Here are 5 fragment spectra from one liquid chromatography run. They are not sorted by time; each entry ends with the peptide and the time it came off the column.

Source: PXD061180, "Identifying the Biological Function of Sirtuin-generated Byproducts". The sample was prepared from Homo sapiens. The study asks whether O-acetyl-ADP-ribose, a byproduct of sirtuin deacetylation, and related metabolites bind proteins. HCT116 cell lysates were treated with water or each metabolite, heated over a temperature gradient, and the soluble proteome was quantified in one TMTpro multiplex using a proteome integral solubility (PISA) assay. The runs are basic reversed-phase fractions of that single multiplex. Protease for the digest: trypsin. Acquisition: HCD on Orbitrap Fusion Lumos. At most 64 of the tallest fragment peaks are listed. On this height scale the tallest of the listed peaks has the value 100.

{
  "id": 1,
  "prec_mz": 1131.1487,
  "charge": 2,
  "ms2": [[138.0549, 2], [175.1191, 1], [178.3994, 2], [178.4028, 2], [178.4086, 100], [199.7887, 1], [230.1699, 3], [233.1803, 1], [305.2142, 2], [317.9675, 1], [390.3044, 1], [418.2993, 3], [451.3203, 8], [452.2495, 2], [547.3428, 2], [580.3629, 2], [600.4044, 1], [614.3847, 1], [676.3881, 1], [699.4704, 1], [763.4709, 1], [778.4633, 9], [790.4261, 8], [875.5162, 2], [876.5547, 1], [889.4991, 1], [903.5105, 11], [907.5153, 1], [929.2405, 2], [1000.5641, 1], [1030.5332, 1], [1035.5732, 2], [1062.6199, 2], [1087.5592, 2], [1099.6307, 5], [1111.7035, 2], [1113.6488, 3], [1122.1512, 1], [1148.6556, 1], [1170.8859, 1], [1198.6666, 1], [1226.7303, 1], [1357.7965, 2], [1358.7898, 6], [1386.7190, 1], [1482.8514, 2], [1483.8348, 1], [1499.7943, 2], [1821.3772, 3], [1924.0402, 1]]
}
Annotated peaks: 451.3203: y1; 580.3629: y2; 778.4633: y4; 907.5153: y5; 1035.5732: y6; 1148.6556: y7; 1358.7898: y9; 418.2993: b1; 547.3428: b2; 676.3881: b3; 790.4261: b4; 903.5105: b5; 1000.5641: b6; 1113.6488: b7; 1226.7303: b8; 1483.8348: b10; 889.4991: y5-H2O; 390.3044: a1; 875.5162: a5; 1122.1512: precursor-H2O++; 305.2142: whole tag
Rank 1: [TMTpro]-LEENLPILQQ[Deamidated]PTEK[TMTpro]
How sure: 0.90
Other possibilities: [TMTpro]-LEENLPILQ[Deamidated]QPTEK[TMTpro] (confidence 0.10)
Localization is not certain.
Elution time: 74.9 minutes

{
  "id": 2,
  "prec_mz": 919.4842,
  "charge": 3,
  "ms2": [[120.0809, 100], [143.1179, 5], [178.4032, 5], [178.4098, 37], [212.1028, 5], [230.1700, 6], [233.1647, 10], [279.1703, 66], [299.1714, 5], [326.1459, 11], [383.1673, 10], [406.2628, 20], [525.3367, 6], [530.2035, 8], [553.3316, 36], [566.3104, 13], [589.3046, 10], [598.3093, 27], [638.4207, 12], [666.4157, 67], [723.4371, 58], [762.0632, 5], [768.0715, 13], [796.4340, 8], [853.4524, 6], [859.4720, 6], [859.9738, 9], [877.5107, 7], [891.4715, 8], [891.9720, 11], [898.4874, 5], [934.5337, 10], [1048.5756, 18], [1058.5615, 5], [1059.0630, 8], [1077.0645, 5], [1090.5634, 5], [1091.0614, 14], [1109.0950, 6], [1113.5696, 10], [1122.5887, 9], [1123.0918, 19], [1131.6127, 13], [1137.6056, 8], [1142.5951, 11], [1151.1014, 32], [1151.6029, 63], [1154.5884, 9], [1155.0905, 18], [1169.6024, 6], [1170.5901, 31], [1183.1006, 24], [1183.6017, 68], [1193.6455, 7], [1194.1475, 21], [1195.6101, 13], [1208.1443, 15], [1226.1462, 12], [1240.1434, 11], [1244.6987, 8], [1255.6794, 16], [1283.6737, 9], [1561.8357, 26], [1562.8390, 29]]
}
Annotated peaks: 279.1703: y2; 1131.6127: y10; 566.3104: y10++; 1244.6987: y11; 1561.8357: y14; 406.2628: b1; 553.3316: b2; 666.4157: b3; 723.4371: b4; 877.5107: b6; 934.5337: b7; 1048.5756: b8; 1195.6101: b9; 891.4715: b14++; 1090.5634: b18++; 1154.5884: b19++; 1183.1006: b20++; 525.3367: a2; 638.4207: a3; 212.1028: internal-GPG; 299.1714: internal-QGI; 326.1459: internal-PGGN; 120.0809: imm. F; 891.9720: b14++ isotope; 1155.0905: b19++ isotope; 1562.8390: y14 isotope
Rank 1: [TMTpro]-TFIGPGGNM[Oxidation]PGYLRPETAQGIFL
How sure: 0.99
Elution time: 84.2 minutes

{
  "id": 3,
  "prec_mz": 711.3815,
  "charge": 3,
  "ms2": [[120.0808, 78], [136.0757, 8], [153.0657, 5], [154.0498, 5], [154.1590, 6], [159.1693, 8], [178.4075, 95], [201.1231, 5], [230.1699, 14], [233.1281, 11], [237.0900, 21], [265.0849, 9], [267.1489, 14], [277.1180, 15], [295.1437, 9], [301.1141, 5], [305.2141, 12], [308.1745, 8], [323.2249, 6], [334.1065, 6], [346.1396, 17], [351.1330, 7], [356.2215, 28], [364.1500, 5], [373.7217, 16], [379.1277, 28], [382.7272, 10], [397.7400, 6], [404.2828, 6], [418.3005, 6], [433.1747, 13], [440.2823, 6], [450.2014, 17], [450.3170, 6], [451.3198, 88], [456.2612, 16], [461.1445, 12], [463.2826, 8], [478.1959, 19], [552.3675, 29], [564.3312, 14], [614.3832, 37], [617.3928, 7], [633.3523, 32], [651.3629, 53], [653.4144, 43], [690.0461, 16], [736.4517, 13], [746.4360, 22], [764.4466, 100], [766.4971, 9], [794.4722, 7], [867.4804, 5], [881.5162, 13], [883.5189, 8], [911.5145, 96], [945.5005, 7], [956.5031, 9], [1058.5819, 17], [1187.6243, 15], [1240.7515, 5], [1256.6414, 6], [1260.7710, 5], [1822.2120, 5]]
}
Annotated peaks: 451.3198: y1; 614.3832: y2; 356.2215: y3++; 945.5005: y5; 463.2826: b2; 564.3312: b3; 651.3629: b4; 764.4466: b5; 911.5145: b6; 1058.5819: b7; 1187.6243: b8; 794.4722: y4-CH4SO; 633.3523: b4-H2O; 746.4360: b5-H2O; 1256.6414: b9-H2O; 736.4517: a5; 883.5189: a6; 690.0461: precursor-CH4SO+++; 201.1231: internal-SI; 267.1489: internal-FF-CO; 277.1180: internal-FE; 295.1437: internal-FF; 346.1396: internal-FES-H2O; 364.1500: internal-FES; 120.0808: imm. F; 136.0757: imm. Y; 305.2141: whole tag
Rank 1: [TMTpro]-SATSIFFESM[Oxidation]PYK[TMTpro]
How sure: 0.99
Elution time: 66.0 minutes

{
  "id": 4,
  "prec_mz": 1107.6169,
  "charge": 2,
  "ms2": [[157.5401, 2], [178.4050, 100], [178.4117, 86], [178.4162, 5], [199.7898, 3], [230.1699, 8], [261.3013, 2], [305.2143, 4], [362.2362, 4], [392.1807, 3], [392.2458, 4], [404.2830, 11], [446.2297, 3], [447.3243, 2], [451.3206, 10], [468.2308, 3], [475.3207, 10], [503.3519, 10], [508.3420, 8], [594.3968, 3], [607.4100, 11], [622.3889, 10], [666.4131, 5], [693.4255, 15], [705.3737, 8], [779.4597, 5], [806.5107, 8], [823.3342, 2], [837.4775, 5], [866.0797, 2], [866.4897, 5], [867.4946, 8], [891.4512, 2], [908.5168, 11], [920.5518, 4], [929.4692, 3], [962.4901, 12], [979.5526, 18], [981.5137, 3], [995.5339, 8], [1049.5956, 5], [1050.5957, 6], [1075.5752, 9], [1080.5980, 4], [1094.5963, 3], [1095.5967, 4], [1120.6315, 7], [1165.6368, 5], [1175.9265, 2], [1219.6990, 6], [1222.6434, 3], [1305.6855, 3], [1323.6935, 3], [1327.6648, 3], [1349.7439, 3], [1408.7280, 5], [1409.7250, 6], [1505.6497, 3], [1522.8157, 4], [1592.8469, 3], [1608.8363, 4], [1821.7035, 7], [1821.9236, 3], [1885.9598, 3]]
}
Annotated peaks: 451.3206: y1; 508.3420: y2; 607.4100: y3; 779.4597: y5; 866.4897: y6; 995.5339: y7; 1094.5963: y8; 1165.6368: y9; 1408.7280: y11; 1592.8469: y13; 362.2362: b1; 475.3207: b2; 622.3889: b3; 693.4255: b4; 806.5107: b5; 920.5518: b6; 1049.5956: b7; 1120.6315: b8; 1219.6990: b9; 447.3243: a2; 594.3968: a3; 305.2143: whole tag; 1050.5957: b7 isotope; 1095.5967: y8 isotope; 1409.7250: y11 isotope
Rank 1: [TMTpro]-GIFAINEAVESGDVGK[TMTpro]
How sure: 0.99
Elution time: 73.8 minutes

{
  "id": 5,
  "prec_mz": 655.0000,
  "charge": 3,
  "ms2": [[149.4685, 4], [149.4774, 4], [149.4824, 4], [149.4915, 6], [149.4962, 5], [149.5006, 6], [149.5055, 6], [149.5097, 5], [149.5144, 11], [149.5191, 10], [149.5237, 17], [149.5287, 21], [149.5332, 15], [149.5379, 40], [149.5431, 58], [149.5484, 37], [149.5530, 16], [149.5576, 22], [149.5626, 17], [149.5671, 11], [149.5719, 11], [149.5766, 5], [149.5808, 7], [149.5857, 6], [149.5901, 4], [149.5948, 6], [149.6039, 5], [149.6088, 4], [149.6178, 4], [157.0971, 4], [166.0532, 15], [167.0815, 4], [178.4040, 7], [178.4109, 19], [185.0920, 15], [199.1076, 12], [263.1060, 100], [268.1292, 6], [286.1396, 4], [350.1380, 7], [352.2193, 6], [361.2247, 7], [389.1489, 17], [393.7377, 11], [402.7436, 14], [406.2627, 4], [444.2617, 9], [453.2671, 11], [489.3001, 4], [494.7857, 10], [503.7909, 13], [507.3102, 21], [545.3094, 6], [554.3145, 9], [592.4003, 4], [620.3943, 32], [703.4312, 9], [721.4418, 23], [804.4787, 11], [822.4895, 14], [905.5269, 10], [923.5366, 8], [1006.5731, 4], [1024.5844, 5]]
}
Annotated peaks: 166.0532: y1; 263.1060: y2; 350.1380: y3; 406.2627: b1; 507.3102: b2; 620.3943: b3; 721.4418: b4; 822.4895: b5; 923.5366: b6; 1024.5844: b7; 199.1076: y2-CH4SO; 286.1396: y3-CH4SO; 389.1489: y4-H2O; 489.3001: b2-H2O; 703.4312: b4-H2O; 804.4787: b5-H2O; 905.5269: b6-H2O; 1006.5731: b7-H2O; 592.4003: a3
Rank 1: [TMTpro]-TTITTTTTSSSGLGSPM[Oxidation]
How sure: 0.99
Elution time: 25.4 minutes